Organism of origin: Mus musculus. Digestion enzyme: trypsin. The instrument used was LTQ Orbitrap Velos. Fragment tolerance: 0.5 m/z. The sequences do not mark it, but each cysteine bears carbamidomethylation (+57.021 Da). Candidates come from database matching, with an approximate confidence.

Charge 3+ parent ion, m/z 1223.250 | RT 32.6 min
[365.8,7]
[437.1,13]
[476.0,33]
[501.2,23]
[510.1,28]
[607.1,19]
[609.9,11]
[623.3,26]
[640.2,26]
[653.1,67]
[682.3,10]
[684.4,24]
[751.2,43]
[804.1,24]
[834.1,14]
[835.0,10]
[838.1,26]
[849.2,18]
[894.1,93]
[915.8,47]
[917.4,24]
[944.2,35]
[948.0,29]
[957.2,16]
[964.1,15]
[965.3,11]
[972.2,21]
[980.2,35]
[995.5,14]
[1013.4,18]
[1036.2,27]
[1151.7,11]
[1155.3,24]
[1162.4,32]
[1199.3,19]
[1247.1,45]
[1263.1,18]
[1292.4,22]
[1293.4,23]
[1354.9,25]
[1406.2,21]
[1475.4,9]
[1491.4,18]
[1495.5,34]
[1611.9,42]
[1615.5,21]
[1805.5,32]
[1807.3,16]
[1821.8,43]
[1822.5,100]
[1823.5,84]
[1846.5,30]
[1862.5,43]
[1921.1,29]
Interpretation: IMQQMSDHRYDKLTVPDDMAANCIYLNIPSK (fairly high, 90%)
Elemental formula: C157H251N43O50S4 | Calculated mass: 3666.7303 Da | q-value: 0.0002 | Protein: N(G),N(G)-dimethylarginine dimethylaminohydrolase 1 (Ddah1, Q9CWS0) | Residues: 200-230 | Taxon: Mus musculus | Observed mass: 3666.728 Da | Order taken from the database: I1-Q4, M5-S6, D7-T14, P16-K31
Annotation:
b4+ 501.2
y25++ 1475.4
y16+ 1821.8
y17+ 1921.1